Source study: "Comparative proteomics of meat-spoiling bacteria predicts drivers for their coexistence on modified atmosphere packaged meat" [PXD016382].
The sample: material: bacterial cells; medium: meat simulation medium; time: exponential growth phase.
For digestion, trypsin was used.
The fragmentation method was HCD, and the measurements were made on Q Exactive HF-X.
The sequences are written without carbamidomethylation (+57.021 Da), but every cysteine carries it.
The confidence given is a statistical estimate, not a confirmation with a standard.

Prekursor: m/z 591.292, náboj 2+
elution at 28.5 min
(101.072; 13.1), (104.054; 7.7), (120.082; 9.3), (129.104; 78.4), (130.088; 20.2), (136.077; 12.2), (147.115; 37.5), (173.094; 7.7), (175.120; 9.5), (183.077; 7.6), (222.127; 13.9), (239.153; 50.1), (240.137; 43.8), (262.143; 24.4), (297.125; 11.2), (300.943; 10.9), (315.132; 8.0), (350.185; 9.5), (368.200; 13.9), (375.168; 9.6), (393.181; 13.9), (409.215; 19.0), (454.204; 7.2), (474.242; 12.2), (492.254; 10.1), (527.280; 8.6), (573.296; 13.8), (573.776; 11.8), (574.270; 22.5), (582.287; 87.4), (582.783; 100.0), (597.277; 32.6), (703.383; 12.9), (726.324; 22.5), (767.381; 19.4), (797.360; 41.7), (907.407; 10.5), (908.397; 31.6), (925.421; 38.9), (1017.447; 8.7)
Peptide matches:
- QKQAEGMFDK - 0.99
PTMs: none; Molecular formula: C50H80N14O17S; Intensity explained: 75%; Backbone bonds with an ion: 7 of 9; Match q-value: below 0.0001; Stretches of unproven order: Q1-K2, G6-M7
Annotation:
101.07 → a1
104.05 → immonium M
120.08 → immonium F
129.10 → y1-18
130.09 → y1-17
147.12 → y1
239.15 → b2-18
240.14 → b2-17
262.14 → y2
368.20 → b3-17
409.22 → y3
454.20 → y8-18(2+)
582.29 → prec-18(2+)
582.78 → prec-17(2+)
597.28 → y5
726.32 → y6
797.36 → y7
907.41 → y8-18
908.40 → y8-17
925.42 → y8